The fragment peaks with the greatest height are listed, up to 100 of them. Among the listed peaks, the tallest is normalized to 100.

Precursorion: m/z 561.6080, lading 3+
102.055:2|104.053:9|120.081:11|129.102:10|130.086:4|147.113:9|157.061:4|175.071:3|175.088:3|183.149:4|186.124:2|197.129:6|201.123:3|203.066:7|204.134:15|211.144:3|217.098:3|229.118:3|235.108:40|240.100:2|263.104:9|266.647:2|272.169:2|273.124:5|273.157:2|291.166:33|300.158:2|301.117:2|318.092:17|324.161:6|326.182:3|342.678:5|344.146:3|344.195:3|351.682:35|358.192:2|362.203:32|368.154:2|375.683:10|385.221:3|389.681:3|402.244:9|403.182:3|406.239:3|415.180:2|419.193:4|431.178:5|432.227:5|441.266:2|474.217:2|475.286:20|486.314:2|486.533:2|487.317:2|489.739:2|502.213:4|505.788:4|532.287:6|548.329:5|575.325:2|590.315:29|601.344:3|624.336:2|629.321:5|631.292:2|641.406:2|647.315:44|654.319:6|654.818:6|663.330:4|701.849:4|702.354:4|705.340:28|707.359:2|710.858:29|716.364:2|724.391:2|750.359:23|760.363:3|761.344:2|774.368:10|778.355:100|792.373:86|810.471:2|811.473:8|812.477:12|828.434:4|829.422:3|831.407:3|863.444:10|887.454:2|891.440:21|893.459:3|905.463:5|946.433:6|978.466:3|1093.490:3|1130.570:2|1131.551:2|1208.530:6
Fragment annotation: {"147.113": "y1 +K", "204.134": "y2 +G", "291.166": "y3 +S", "362.203": "y4 +A", "475.286": "y5 +L", "590.315": "y6 +D", "705.340": "y7 +D", "792.373": "y8 +S", "905.463": "y9 +I", "654.319": "y12++ +RDM", "710.858": "y13++ +I", "263.104": "b2 +DF", "532.287": "b4 +IR", "266.647": "b4++", "647.315": "b5 +D", "324.161": "b5++", "778.355": "b6 +M", "389.681": "b6++", "891.440": "b7 +I", "978.466": "b8 +S", "489.739": "b8++", "1093.490": "b9 +D", "1208.530": "b10 +D", "129.102": "y1-H2O", "130.086": "y1-NH3", "186.124": "y2-H2O", "273.157": "y3-H2O", "344.195": "y4-H2O", "774.368": "y8-H2O", "887.454": "y9-H2O", "701.849": "y13-H2O++", "235.108": "a2", "750.359": "a6", "863.444": "a7", "175.071": "int(SD-CO)", "201.123": "int(IS)", "203.066": "int(SD)", "229.118": "int(DL)", "300.158": "int(DLA)", "318.092": "int(SDD)", "344.146": "int(DDL)", "385.221": "int(IRD)", "415.180": "int(DDLA)", "431.178": "int(ISDD)", "104.053": "immonium M", "120.081": "immonium F", "654.818": "y12++ M+1", "702.354": "y13-H2O++ M+1"}
Potential peptides:
1. DFIRDMISDDLASGK (confidence 0.99)
Mods: none
Share of listed intensity explained: 76%
Cleavages seen: 13 of 14
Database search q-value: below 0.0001
Protein match: Glutamine--tRNA ligase (glnS, B2UNE7)
Location: 10-24
Protein's organism: Akkermansia muciniphila
Neutral mass: 1681.802 Da
Order not shown by the fragments: D1-F2

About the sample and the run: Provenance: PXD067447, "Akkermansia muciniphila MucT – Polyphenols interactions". Species of origin: Akkermansia muciniphila ATCC BAA-835. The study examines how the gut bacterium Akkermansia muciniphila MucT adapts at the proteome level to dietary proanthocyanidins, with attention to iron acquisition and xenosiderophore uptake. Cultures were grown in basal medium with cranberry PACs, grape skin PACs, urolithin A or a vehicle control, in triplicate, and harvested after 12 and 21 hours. The sample: strain: MucT (ATCC BAA-835); material: cells; medium: basal medium; treatment: vehicle control; time: 12 h. The digesting enzyme was trypsin. MS/MS on Orbitrap Exploris 480, fragmentation by HCD.